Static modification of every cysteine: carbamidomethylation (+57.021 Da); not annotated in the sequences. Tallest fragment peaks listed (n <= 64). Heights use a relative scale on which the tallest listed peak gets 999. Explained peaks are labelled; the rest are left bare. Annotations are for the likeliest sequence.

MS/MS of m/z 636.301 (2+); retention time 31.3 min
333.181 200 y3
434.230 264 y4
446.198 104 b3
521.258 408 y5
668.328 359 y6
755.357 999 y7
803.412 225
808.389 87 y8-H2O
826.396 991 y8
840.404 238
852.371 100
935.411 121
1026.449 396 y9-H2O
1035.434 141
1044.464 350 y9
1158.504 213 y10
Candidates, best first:
1) LNW(+31.99)ASFSTGEK | about even, 45%
2) INW(+31.99)ASFSTGEK | about even, 45%
Neutral mass: 1270.587 Da

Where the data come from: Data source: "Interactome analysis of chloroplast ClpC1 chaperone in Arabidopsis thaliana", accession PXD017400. Species: Arabidopsis thaliana. Sample conditions: material: rosette leaf, StrepTactin affinity eluate. Proteins were cut into peptides with trypsin. Acquisition was done on Q Exactive.